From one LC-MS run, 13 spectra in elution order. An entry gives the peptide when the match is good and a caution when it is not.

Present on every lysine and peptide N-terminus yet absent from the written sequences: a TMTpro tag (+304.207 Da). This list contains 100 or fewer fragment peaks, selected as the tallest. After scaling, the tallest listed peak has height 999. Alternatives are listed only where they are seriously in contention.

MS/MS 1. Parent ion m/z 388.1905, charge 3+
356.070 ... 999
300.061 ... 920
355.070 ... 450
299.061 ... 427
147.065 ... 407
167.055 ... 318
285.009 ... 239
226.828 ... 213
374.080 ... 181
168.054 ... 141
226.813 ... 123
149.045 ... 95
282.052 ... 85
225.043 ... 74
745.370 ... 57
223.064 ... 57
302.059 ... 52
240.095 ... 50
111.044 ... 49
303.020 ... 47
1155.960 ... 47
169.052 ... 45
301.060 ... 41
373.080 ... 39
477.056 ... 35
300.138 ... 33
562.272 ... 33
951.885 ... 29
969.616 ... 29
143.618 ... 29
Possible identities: no reliable match

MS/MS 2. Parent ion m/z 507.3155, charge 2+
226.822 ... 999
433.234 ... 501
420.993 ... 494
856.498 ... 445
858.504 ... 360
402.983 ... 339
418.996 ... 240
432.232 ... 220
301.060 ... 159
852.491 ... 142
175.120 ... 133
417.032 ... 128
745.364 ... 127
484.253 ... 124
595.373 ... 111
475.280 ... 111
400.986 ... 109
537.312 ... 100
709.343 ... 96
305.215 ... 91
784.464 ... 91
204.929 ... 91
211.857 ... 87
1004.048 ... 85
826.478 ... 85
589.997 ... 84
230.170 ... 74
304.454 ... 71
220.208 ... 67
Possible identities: unassigned

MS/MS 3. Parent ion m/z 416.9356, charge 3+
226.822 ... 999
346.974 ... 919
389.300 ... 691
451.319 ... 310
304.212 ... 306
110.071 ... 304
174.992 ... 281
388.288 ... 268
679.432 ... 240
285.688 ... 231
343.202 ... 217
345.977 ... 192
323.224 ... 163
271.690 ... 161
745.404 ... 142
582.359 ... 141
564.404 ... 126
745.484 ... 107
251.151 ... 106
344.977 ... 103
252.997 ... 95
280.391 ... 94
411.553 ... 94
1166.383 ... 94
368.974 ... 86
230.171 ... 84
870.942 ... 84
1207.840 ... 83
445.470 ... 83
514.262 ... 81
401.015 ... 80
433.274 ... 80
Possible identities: unassigned

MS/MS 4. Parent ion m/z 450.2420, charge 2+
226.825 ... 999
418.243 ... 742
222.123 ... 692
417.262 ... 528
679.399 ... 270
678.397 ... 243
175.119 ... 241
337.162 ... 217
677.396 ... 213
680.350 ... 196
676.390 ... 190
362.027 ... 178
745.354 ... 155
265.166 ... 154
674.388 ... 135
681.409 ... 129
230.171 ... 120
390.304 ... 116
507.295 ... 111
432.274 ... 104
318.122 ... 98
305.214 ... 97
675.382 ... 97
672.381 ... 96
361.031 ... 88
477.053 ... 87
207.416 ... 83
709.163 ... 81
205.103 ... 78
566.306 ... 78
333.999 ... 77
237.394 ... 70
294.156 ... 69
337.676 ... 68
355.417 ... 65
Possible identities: not identified

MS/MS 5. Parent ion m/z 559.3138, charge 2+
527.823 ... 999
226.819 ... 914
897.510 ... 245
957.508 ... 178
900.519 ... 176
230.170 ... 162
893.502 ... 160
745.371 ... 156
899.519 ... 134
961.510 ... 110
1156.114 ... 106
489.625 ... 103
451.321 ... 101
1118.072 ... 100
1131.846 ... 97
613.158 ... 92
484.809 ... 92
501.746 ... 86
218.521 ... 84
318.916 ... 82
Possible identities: no confident match

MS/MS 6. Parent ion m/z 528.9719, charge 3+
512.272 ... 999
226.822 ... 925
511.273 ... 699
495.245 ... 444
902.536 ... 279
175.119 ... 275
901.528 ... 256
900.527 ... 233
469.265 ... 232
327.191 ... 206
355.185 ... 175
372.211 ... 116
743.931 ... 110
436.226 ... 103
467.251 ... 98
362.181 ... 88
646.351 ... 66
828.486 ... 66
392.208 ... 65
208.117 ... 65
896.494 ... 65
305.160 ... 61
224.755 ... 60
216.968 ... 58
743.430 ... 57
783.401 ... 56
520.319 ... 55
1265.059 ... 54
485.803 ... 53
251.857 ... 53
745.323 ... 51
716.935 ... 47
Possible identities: none found

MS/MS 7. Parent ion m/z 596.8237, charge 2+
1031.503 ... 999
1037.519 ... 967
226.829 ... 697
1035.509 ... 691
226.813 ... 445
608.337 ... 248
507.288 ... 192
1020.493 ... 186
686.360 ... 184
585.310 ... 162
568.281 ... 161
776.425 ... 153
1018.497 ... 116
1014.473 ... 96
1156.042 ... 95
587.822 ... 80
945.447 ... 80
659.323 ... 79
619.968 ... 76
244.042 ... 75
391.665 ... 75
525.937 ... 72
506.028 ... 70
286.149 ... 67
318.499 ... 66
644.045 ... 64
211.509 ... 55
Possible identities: unknown

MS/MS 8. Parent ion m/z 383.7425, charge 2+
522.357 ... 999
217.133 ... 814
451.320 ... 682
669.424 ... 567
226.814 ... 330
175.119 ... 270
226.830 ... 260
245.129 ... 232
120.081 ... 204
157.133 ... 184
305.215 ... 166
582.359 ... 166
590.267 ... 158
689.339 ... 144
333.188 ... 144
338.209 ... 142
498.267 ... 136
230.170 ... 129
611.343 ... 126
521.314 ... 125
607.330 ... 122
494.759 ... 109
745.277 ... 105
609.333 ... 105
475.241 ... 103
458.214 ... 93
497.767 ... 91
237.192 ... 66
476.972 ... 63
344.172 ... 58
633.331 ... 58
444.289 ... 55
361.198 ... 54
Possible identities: no confident match

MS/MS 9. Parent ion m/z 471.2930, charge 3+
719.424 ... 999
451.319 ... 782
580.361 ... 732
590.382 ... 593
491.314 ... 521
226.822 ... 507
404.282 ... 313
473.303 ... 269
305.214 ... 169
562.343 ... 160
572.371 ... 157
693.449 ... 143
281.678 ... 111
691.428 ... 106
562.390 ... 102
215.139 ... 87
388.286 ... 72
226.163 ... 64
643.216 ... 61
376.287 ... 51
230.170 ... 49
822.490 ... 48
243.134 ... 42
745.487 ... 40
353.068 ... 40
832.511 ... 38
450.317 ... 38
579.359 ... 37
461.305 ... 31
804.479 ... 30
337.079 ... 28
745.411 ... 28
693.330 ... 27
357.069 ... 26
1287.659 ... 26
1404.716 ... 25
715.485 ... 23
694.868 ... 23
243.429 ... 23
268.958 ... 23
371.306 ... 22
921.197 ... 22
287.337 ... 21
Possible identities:
1. VSVELEK (prob. 0.60)
2. VSVEIEK (prob. 0.35)
Leucine and isoleucine cannot be told apart here.
Identified fragments under the best match: 215.14 [internal EL-28], 226.16 [y1^2], 243.13 [internal EL], 281.68 [y2-18^2], 305.21 [cleaved tag], 376.29 [a1], 404.28 [b1], 451.32 [y1], 473.30 [b2-18], 491.31 [b2], 562.39 [a3], 572.37 [b3-18], 580.36 [y2], 590.38 [b3], 691.43 [a4], 693.45 [y3], 719.42 [b4], 804.48 [y4-18], 822.49 [y4], 832.51 [b5]

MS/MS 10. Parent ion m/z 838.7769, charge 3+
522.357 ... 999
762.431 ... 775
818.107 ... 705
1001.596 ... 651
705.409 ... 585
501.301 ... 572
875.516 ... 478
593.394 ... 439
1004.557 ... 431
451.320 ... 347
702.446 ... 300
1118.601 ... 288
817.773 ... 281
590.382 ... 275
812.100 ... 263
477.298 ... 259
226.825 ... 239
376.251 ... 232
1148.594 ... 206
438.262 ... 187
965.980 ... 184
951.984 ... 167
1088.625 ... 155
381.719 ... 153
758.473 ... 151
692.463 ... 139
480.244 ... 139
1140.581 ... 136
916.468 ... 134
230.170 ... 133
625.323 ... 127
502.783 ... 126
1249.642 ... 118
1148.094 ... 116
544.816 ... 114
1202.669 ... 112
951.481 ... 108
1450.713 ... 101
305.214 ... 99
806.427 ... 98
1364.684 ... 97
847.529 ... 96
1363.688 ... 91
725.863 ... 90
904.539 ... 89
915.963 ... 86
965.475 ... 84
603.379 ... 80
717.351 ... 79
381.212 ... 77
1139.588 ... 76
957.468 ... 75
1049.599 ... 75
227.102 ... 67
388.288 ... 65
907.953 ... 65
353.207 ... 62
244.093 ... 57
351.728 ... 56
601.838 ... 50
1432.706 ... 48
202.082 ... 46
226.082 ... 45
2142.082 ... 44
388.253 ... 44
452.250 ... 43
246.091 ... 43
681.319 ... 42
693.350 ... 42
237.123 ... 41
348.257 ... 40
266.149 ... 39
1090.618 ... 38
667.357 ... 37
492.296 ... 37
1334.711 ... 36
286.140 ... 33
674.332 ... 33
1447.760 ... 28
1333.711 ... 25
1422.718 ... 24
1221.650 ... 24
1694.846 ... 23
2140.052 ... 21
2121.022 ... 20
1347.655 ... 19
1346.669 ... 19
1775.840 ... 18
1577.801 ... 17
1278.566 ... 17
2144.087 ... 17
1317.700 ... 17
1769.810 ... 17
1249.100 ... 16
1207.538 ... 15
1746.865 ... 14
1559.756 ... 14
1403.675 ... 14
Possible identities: unassigned

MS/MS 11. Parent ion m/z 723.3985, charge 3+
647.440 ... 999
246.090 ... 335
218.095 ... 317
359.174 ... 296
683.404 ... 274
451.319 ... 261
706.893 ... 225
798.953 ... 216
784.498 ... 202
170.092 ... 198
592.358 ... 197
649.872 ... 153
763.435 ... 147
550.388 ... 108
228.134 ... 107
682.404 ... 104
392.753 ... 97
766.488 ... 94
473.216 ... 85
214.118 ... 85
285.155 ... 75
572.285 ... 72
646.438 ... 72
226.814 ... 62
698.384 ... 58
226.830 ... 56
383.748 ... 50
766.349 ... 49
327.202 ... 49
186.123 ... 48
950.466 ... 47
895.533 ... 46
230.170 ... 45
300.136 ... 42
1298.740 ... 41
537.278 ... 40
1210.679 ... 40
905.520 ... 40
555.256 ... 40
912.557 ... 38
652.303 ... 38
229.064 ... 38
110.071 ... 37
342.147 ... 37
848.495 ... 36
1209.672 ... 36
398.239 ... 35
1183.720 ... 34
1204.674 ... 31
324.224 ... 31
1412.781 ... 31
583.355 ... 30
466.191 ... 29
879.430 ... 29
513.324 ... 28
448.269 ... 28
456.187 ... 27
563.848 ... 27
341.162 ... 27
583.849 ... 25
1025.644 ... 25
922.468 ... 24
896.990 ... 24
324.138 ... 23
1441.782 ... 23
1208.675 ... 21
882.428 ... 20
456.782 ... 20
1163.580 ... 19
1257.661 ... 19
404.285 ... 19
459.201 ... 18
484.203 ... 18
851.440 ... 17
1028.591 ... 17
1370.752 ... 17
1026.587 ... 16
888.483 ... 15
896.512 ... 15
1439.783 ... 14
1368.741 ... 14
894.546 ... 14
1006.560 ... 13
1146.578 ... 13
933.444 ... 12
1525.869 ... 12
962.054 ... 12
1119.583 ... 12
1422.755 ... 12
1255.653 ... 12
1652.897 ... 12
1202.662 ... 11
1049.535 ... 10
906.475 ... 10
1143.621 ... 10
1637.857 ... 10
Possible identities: none found

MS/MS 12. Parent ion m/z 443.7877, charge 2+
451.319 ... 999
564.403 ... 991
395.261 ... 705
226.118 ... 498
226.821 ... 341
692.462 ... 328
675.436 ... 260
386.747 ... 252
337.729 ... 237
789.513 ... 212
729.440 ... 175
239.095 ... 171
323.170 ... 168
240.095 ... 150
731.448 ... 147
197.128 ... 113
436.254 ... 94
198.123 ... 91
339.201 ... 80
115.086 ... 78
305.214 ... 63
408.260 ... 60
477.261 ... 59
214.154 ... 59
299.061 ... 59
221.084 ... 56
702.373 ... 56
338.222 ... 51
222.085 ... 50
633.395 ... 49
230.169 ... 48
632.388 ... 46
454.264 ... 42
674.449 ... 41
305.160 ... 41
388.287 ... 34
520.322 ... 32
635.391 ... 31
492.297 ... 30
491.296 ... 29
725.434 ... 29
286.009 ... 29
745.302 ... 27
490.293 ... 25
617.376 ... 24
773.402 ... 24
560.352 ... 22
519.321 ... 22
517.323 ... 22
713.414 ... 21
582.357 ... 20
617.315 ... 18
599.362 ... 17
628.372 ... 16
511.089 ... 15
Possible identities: no reliable match

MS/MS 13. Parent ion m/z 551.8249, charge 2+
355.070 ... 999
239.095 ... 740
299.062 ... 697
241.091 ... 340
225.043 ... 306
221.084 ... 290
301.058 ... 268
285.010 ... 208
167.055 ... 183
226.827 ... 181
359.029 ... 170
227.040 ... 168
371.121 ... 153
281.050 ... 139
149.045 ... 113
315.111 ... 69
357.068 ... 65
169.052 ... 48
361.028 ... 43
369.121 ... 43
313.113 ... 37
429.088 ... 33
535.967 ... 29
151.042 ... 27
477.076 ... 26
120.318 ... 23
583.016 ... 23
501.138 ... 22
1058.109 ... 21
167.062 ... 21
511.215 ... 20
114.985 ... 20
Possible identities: not identified

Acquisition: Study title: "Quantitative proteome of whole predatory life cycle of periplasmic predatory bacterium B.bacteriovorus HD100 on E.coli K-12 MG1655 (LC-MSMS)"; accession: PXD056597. Species: Bdellovibrio bacteriovorus HD100. The study measures the proteome of the predatory bacterium Bdellovibrio bacteriovorus HD100 across its whole predatory life cycle on Escherichia coli K-12 MG1655 prey, sampling from 15 min to 7 h after mixing, plus attack-phase predator and prey-only controls. Each biological replicate (five in total) was TMTpro 18-plex labelled with a pooled reference, then fractionated at high pH before LC-MS/MS. Recorded for this sample: strain: HD100 and K-12 MG1655; material: cell pellet; genotype: wild type; medium: Ca/HEPES buffer. Cleaved with trypsin. Which instrument? Orbitrap Fusion Lumos.